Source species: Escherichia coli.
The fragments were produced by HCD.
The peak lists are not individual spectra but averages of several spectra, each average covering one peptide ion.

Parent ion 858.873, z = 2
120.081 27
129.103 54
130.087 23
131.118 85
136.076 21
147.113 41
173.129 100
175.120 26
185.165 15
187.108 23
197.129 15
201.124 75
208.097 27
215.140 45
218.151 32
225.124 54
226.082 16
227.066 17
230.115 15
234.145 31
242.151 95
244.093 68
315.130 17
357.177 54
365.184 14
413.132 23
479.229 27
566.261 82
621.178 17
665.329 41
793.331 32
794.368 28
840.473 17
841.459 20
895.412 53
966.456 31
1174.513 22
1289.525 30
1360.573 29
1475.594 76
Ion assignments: y1-H2O+ = 129.103, y1-NH3+ = 130.087, immonium Y = 136.076, y1+ = 147.113, internal VS = 187.108, b2-NH3+ = 225.124, y2+ = 234.145, b2+ = 242.151, internal QD = 244.093, internal QDA = 315.130, b3+ = 357.177, y3+ = 365.184, y4+ = 479.229, y5+ = 566.261, y6+ = 665.329, y14-H2O++ = 793.331, y7+ = 794.368, y8+ = 895.412, y9+ = 966.456, y10+ = 1174.513, y11+ = 1289.525, y12+ = 1360.573, y13+ = 1475.594
Possible peptides: {"IQDADY[Nitro]ATEVSNMSK": 0.99}
Elemental formula: C69H109N19O30S; Monoisotopic mass: 1715.7308 Da; Backbone bonds with an ion: 13 of 14; Protein match: Flagellin (fliC, P04949); Residues the ladder does not order: I1-Q2